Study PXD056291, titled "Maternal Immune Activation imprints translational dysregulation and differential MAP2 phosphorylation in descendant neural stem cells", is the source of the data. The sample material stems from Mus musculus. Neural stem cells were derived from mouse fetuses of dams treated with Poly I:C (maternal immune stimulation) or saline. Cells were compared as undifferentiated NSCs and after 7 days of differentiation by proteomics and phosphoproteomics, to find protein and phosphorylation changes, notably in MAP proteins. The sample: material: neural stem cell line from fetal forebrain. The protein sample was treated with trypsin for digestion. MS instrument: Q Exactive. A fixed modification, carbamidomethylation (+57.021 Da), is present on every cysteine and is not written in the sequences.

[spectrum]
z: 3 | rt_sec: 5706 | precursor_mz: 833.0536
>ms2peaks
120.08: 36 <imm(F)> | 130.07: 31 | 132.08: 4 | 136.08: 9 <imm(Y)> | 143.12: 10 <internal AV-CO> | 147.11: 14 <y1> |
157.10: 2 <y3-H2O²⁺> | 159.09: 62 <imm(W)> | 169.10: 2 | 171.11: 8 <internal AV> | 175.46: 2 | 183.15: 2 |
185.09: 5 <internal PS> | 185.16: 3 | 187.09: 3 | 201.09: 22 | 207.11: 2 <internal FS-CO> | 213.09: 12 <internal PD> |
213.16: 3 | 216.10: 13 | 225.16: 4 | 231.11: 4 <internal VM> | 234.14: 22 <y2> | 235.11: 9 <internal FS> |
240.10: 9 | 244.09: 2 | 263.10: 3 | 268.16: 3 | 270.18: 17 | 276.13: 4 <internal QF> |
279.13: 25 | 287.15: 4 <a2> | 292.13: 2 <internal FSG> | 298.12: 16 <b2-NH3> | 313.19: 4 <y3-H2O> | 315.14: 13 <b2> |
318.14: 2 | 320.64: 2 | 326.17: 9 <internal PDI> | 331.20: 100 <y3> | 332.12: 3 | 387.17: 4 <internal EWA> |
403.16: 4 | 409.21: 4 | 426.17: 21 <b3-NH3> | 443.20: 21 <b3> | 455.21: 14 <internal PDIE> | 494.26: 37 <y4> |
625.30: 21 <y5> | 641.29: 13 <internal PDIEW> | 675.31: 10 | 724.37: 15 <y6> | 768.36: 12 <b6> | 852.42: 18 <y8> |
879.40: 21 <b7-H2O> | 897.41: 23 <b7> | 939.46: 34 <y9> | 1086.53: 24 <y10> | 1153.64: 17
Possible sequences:
1. QWQPDIEWAEQFSGAVMYPSK | firm
Cleavages seen: 13 of 20; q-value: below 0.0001; Taxon: Mus musculus; Observed mass: 2496.139 Da; Order not shown by the fragments: Q1-W2, P4-I6, W8-Q11, G14-A15